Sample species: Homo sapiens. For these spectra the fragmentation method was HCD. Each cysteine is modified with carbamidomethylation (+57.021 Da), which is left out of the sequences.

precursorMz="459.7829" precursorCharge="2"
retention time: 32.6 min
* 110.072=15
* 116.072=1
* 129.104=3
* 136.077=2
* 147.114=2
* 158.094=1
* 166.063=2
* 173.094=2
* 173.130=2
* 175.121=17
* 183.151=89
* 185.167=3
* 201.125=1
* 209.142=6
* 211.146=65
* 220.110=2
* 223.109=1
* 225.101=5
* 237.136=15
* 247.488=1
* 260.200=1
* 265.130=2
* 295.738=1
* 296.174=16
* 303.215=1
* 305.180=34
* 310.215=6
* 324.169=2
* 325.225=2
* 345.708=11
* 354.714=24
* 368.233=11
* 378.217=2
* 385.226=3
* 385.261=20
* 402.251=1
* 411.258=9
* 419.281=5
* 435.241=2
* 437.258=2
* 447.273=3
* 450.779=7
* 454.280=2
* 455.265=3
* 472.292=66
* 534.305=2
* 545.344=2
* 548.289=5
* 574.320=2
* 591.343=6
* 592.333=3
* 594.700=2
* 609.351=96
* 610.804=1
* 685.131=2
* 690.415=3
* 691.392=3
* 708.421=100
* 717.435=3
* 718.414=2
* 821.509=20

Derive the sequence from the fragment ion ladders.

The precursor m/z of 459.7829 at charge 2+ translates to a neutral mass of 917.551 Da.

In the y series, reading runs from the C-terminus and begins at water plus a proton (19.018):
y1 175.121: +156.103 = R
y3 385.261: +210.140 = perhaps L/I + P (order unknown)
y4 472.292: +87.031 = S
y5 609.351: +137.059 = H
y6 708.421: +99.070 = V
y7 821.509: +113.088 = L/I
Whole peptide (MH+) minus the last y ion: 97.05 = P

From a start of one proton (1.007), the b ions read from the N-terminal end:
b2 211.146: +210.139 = perhaps L/I + P (order unknown)
b3 310.215: +99.069 = V
b4 447.273: +137.058 = H
b5 534.305: +87.032 = S
Step from the final b ion to the whole peptide (MH+ - H2O): 366.24 = an unresolved gap

These singly charged ions give only part of the sequence: PLVHS(210.140 Da)R. Read L as L or I.

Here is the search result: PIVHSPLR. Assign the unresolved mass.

210.140 Da is PL, whose residues add up to 210.137.
Peptide mass: 917.545 Da (calculated).

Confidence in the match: 0.99
Labelled peaks: 175.12: y1; 385.26: y3; 472.29: y4; 609.35: y5; 305.18: y5++; 708.42: y6; 354.71: y6++; 821.51: y7; 411.26: y7++; 211.15: b2; 310.22: b3; 447.27: b4; 534.31: b5; 158.09: y1-NH3; 368.23: y3-NH3; 454.28: y4-H2O; 455.27: y4-NH3; 591.34: y5-H2O; 296.17: y5-H2O++; 690.42: y6-H2O; 691.39: y6-NH3; 345.71: y6-H2O++; 402.25: y7-H2O++; 183.15: a2; 419.28: a4; 450.78: precursor-H2O++; 209.14: VH-CO internal; 225.10: HS internal; 237.14: VH internal; 324.17: VHS internal; 435.24: HSPL internal; 437.26: IVHS internal; 110.07: H immonium